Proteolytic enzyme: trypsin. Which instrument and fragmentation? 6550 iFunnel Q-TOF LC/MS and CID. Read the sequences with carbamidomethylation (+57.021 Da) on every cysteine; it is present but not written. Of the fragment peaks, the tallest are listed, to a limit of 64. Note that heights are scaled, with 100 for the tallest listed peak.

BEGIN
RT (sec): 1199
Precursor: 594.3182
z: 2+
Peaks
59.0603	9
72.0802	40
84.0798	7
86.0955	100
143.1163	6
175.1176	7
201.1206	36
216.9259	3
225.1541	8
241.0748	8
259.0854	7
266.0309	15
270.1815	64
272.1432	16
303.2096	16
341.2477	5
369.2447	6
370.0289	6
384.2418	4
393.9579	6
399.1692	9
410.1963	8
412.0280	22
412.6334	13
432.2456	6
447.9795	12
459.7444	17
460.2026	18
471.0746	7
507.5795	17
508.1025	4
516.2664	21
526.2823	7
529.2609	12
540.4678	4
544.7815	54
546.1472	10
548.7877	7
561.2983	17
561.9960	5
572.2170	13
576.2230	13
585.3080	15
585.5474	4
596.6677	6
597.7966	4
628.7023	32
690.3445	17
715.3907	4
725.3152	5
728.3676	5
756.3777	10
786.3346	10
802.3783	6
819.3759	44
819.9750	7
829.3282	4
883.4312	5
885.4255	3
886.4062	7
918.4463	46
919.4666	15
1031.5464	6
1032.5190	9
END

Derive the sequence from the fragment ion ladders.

With a charge of 2+, the precursor at m/z 594.3182 amounts to 1186.622 Da as a neutral molecule.

y ladder (C-terminus first), start = water + proton (19.018):
y1 175.1176: +156.0998 = R
y2 303.2096: +128.0920 = K
y4 561.2983: +258.0887 = tentatively E + E
y5 690.3445: +129.0462 = E
y6 819.3759: +129.0314 = E
y7 918.4463: +99.0704 = V
y8 1031.5464: +113.1001 = L/I
Step from the final y ion to the whole peptide (MH+): 156.08 = maybe R, or G + V; order not shown

b series (read from the N-terminus; start 1.007, a proton):
b 270.1815: +269.1742 = maybe L/I + R; order not shown
b 369.2447: +99.0632 = V
b 756.3777: +387.1330 = unidentified residues
b 885.4255: +129.0478 = E
Taking water and the last b ion from MH+ leaves 284.19 = maybe K + R; order not shown

Across the two ladders, b 756.3777 to the complement of y 561.2983: 129.04 = E

From these steps alone: {156.08}LVEEEEKR. I and L are not distinguished.

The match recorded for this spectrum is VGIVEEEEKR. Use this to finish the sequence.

VG accounts for the 156.08 gap (calc. 156.090).
Calculated mass 1186.619 Da; observed 1186.622 Da.

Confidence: almost certain
Interpreted peaks:
mz,ion
72.0802,immonium V
84.0798,immonium K-NH3
86.0955,immonium L/I
175.1176,y1
270.1815,b3
303.2096,y2
369.2447,b4
410.1963,y6++
516.2664,y8++
544.7815,y9++
561.2983,y4
585.3080,precursor-H2O++
690.3445,y5
756.3777,b7
819.3759,y6
885.4255,b8
918.4463,y7
1031.5464,y8